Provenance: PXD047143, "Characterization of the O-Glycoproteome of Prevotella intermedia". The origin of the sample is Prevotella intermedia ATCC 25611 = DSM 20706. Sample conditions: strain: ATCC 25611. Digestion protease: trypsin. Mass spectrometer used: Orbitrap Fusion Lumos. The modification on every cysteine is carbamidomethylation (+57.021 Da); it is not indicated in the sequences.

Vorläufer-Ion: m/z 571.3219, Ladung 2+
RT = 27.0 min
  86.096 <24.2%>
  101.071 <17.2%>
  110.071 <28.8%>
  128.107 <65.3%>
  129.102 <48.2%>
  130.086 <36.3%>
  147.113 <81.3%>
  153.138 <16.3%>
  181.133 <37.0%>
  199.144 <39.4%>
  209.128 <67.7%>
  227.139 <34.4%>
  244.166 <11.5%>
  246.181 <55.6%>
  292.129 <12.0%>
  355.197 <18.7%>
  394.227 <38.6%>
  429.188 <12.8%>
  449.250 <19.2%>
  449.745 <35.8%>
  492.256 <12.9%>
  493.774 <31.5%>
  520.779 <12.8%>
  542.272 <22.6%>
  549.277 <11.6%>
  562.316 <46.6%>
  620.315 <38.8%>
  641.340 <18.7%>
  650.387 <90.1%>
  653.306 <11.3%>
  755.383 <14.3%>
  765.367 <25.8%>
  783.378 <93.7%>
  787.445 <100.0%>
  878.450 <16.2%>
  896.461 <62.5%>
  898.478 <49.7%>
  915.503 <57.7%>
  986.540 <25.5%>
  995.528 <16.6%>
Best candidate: (+42.01)-LAQHGAYIVK - strong
Modifications: acetylation on the N-terminus
Monoisotopic mass: 1140.6291 Da
Share of listed intensity explained: 90%
Bond coverage: 9 of 9
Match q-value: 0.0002
Residues the ladder does not order: none
What each peak is: {"787.45": "y7", "783.38": "b7", "650.39": "y6", "147.11": "y1", "209.13": "b2-H2O", "128.11": "a1", "896.46": "b8", "915.50": "y8", "246.18": "y2", "898.48": "y8-NH3", "129.10": "y1-H2O", "562.32": "parent-H2O++", "199.14": "a2", "620.32": "b6", "394.23": "y7++", "130.09": "y1-NH3", "449.75": "y8-NH3++", "227.14": "b2", "493.77": "y9++", "110.07": "immonium H", "765.37": "b7-H2O", "986.54": "y9", "86.10": "immonium L/I", "355.20": "b3", "101.07": "immonium Q", "995.53": "b9", "878.45": "b8-H2O", "755.38": "a7", "492.26": "b4", "429.19": "HGAY internal", "292.13": "GAY internal", "549.28": "b5"}